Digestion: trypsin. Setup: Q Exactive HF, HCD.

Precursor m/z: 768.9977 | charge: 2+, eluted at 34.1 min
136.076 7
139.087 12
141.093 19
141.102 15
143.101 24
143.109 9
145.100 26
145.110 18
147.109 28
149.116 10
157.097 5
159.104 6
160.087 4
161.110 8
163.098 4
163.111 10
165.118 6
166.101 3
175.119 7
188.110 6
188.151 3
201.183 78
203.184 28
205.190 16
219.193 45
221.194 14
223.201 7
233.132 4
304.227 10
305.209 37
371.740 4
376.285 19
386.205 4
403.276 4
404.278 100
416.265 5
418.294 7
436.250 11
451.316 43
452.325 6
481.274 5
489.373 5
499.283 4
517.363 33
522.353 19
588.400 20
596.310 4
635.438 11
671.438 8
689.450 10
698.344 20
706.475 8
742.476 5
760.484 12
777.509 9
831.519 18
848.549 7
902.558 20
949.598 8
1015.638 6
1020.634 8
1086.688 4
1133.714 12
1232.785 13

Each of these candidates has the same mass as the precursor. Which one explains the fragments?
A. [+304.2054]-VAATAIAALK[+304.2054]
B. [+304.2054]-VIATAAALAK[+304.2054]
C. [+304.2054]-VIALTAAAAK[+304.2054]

Best fit: B

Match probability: 99%
Fragment assignments: cleaved tag (305.209); a1 (376.285); b1 (404.278); y6-NH3++ (416.265); y1 (451.316); a2 (489.373); b2 (517.363); y2 (522.353); b3 (588.400); y3 (635.438); b4-H2O (671.438); b4 (689.450); y4 (706.475); b5-H2O (742.476); b5 (760.484); y5 (777.509); b6 (831.519); y6 (848.549); b7 (902.558); y7 (949.598); b8 (1015.638); y8 (1020.634); b9 (1086.688); y9 (1133.714)